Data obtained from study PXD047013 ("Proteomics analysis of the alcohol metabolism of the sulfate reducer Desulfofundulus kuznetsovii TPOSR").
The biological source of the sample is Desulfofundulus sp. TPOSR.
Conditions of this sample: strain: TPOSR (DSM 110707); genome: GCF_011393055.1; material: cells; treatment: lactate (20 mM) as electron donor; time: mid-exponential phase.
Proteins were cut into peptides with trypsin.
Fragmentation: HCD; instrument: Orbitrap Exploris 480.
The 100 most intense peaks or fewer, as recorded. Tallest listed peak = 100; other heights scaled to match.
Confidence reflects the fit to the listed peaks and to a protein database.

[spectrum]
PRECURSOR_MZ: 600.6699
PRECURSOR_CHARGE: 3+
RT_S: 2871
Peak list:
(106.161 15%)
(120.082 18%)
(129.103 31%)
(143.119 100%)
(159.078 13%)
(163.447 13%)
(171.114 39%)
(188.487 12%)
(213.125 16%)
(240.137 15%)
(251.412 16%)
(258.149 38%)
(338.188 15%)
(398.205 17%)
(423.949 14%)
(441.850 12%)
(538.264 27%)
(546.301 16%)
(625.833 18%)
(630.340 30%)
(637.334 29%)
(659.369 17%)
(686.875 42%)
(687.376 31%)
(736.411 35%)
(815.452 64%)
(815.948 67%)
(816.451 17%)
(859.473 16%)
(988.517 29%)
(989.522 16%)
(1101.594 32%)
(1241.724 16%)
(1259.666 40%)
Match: AVSAVLSAIEEALARGDK
P(correct): 99%
Lower-ranked matches: none found
Modifications: none | Molecular formula: C77H134N22O27 | Calculated mass: 1798.9789 Da | Bonds covered: 9 of 17 | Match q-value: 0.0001 | Protein: DNA-binding protein HU-beta (SAMN02745219_01013, A0A1M6DV52) | Position in protein: 24-41 | Neutral mass: 1798.988 Da
Peak assignments:
129.103	y1-H2O
143.119	a2
159.078	SA internal
171.114	b2
240.137	b3-H2O
258.149	b3
546.301	y5
630.340	y12++
686.875	y13++
687.376	y13++ isotope
736.411	y14++
815.452	y16++
815.948	y16++ isotope
816.451	y16++ 2nd isotope
859.473	y8
988.517	y9
989.522	y9 isotope
1101.594	y10
1259.666	y12